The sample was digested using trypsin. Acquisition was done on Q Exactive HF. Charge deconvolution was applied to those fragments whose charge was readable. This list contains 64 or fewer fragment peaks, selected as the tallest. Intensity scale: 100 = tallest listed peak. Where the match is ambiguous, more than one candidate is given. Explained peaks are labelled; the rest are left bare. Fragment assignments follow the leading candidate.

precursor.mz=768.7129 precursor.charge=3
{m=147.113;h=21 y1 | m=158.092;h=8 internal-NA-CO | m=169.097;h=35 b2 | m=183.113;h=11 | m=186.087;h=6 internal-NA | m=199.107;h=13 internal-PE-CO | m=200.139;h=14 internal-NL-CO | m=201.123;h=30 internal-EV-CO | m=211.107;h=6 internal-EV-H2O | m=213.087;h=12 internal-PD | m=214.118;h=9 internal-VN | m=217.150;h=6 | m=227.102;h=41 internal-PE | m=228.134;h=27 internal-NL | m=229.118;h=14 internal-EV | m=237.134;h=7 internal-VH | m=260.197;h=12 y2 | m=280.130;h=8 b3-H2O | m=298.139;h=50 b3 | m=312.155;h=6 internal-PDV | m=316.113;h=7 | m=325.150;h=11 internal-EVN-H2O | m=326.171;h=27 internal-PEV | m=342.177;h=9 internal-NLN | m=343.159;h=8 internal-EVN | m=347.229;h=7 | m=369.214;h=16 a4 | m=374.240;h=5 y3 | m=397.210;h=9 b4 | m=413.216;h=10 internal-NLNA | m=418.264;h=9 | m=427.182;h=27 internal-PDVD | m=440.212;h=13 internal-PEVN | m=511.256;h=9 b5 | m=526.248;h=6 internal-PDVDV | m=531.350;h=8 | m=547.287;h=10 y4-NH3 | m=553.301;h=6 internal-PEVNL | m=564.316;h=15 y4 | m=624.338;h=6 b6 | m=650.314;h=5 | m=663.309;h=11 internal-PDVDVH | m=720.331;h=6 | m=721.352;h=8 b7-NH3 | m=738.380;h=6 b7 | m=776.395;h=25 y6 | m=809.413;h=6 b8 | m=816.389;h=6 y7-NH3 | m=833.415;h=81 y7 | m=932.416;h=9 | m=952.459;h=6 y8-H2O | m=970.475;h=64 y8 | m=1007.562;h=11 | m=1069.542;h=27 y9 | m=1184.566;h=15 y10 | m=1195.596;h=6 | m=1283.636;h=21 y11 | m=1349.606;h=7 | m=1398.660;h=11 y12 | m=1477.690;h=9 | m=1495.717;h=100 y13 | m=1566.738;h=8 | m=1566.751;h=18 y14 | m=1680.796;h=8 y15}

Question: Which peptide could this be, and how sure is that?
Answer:
1) APEVNLNAPDVDVHGPDW(kyn)NLK, probability 0.90

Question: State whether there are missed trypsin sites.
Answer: None.

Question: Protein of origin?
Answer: Neuroblast differentiation-associated protein AHNAK (AHNAK, Q09666), residues 3453 to 3473.

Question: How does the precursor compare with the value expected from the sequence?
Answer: That is an error of -0.6 ppm, since the calculated m/z is 768.7134.